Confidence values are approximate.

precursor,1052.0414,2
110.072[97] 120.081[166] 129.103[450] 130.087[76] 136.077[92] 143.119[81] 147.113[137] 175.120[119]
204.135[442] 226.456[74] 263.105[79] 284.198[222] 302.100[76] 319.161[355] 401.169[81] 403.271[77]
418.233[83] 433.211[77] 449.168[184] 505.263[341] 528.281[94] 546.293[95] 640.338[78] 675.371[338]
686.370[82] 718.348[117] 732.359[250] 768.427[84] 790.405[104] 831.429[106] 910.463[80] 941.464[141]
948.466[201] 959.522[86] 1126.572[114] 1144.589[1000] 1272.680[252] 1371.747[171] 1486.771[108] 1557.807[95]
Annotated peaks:
120.081 → immonium F
129.103 → y1-H2O
130.087 → y1-NH3
143.119 → a2
147.113 → y1
204.135 → y2
263.105 → internal-FD
284.198 → b3
302.100 → internal-DAD
319.161 → y3
401.169 → internal-DADV
418.233 → y4
433.211 → internal-GIFD
449.168 → internal-FDAD
505.263 → y5
528.281 → b5-H2O
546.293 → b5
675.371 → y7
686.370 → y14^2+
732.359 → b7
790.405 → y8
831.429 → b8
910.463 → y18^2+
948.466 → y10
959.522 → b9
1126.572 → y12-H2O
1144.589 → y12
1272.680 → y13
1371.747 → y14
1486.771 → y15
1557.807 → y16
Possible peptides:
1. LGIFDADVKPVGTDGISVDGK (prob. 90%)
Formula: C93H151N23O32
Share of listed intensity explained: 87%
Bonds covered: 14 of 20
Observed mass: 2102.068 Da
Order not shown by the fragments: L1-I3, F4-D5, P10-V11, G12-T13, G15-I16

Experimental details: For digestion, trypsin was used. Fragmentation used: HCD.